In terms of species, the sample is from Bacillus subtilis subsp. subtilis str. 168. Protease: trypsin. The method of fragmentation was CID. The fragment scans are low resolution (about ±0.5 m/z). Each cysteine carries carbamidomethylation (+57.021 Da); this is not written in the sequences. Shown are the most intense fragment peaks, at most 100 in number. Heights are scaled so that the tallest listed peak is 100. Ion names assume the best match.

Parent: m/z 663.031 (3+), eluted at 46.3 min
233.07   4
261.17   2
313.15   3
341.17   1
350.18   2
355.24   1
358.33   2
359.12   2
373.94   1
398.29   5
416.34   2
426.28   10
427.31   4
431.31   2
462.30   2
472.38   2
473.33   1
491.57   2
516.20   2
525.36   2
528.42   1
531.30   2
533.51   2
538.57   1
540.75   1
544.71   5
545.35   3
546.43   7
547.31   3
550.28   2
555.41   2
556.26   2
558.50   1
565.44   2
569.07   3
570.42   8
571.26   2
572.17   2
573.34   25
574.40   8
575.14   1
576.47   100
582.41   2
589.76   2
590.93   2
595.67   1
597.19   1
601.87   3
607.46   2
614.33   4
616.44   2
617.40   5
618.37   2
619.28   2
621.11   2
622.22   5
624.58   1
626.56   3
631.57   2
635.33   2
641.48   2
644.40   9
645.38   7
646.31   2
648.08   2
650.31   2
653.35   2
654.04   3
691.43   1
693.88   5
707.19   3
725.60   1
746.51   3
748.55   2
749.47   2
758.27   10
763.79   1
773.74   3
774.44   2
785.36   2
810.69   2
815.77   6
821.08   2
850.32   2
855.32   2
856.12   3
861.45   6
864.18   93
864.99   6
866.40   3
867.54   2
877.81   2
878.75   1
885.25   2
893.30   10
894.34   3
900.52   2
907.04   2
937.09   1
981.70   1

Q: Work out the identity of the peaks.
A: {"y5": 546.43, "y6 +A": 617.40, "y7 +E": 746.51, "y8 +D": 861.45, "y11^2+ +DLI": 601.87, "y13^2+ +AI": 693.88, "y14^2+ +K": 758.27, "y16^2+ +PD": 864.18, "y16^3+": 576.47, "b2 +FL": 261.17, "b3 +P": 358.33, "b17^2+": 907.04, "a5": 573.34, "a6": 644.40, "y5 13C": 547.31, "y6 13C": 618.37}

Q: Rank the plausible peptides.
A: FLPDKAIDLIDEAGSKVR, 0.99

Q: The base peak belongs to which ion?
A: m/z 576.47 corresponds to y16^3+, i.e. the last 16 residues (PDKAIDLIDEAGSKVR), charge 3+.